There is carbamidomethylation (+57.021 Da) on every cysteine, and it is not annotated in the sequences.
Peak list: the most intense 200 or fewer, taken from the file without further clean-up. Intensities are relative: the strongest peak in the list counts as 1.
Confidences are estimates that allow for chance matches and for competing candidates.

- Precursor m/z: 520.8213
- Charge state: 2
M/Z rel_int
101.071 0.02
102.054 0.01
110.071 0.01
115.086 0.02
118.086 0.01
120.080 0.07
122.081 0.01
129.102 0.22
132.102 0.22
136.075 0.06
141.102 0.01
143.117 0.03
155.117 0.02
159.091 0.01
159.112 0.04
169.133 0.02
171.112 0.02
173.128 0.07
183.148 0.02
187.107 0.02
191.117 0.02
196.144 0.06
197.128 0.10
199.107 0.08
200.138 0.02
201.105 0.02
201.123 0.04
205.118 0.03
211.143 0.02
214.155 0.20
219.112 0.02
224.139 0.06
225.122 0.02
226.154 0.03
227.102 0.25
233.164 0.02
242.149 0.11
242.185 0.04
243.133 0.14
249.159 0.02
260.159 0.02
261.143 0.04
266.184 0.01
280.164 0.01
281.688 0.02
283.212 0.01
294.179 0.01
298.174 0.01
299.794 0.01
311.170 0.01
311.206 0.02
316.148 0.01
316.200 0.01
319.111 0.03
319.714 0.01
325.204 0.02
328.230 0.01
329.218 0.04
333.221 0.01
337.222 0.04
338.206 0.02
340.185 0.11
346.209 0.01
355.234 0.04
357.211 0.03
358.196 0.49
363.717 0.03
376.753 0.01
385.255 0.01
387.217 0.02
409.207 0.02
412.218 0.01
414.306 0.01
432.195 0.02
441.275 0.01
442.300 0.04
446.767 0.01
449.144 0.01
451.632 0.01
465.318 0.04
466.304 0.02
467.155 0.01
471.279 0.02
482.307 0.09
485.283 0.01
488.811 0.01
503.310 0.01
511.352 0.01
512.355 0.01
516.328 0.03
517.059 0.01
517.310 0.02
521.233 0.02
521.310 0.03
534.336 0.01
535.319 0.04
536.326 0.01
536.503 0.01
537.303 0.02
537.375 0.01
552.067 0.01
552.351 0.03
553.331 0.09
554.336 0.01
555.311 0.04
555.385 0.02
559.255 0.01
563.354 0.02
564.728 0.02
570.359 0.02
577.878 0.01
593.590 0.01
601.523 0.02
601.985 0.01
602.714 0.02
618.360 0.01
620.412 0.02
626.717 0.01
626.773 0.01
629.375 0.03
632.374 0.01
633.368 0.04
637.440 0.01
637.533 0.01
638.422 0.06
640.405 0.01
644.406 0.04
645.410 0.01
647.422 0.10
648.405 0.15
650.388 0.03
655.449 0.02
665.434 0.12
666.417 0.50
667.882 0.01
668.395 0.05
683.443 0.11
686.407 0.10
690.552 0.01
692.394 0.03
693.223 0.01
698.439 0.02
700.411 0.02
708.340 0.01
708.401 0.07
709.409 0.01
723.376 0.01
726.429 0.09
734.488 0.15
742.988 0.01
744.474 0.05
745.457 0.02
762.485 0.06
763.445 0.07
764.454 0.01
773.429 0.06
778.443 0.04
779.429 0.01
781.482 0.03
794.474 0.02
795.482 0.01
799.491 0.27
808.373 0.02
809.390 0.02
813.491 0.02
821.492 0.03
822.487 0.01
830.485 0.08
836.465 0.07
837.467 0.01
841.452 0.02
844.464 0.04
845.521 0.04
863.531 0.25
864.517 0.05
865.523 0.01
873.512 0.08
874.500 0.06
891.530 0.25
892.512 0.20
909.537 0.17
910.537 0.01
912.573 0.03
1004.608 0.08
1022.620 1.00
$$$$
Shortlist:
- QLLKSLPEL (prob. 0.99)
Chemical formula: C48H85N11O14
Calculated monoisotopic mass: 1039.6277 Da
Precursor mass error: +0.3 ppm
Matched intensity: 46%
Backbone bonds with an ion: 7 of 8
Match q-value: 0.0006
From protein: Mitotic checkpoint serine/threonine-protein kinase BUB1 beta (BUB1B, O60566)
Residues whose order the peaks leave open: K4-S5
Annotated peaks: [(132.102, "y1"), (261.143, "y2"), (358.196, "y3"), (471.279, "y4"), (686.407, "y6"), (799.491, "y7"), (912.573, "y8"), (242.149, "b2"), (355.234, "b3"), (570.359, "b5"), (683.443, "b6"), (909.537, "b8"), (243.133, "y2-H2O"), (340.185, "y3-H2O"), (668.395, "y6-H2O"), (781.482, "y7-H2O"), (224.139, "b2-H2O"), (225.122, "b2-NH3"), (337.222, "b3-H2O"), (338.206, "b3-NH3"), (465.318, "b4-H2O"), (466.304, "b4-NH3"), (233.164, "b4-H2O 2+"), (552.351, "b5-H2O"), (553.331, "b5-NH3"), (665.434, "b6-H2O"), (666.417, "b6-NH3"), (333.221, "b6-H2O 2+"), (762.485, "b7-H2O"), (891.530, "b8-H2O"), (892.512, "b8-NH3"), (101.071, "a1"), (214.155, "a2"), (655.449, "a6"), (173.128, "internal-SL-CO"), (183.148, "internal-LP-CO"), (199.107, "internal-PE-CO"), (201.123, "internal-SL"), (211.143, "internal-LP"), (227.102, "internal-PE"), (242.185, "internal-LK"), (280.164, "internal-SLP-H2O"), (298.174, "internal-SLP"), (311.206, "internal-LKS-H2O"), (329.218, "internal-LKS"), (442.300, "internal-LLKS"), (102.054, "immonium E"), (554.336, "b5-NH3 M+1"), (910.537, "b8 M+1")]

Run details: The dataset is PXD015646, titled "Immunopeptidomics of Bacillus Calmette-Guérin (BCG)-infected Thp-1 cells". Experimental condition: organism: Homo sapiens infected with Mycobacterium bovis BCG; strain: THP-1; material: macrophage-like cells (PMA-differentiated); treatment: infection with BCG-GFP; extract: HLA class I-bound peptides (W6/32 immunoprecipitation); fraction: pooled odd HPLC fractions. Digestion protocol: none (no protease). Acquisition was done on Orbitrap Fusion Lumos.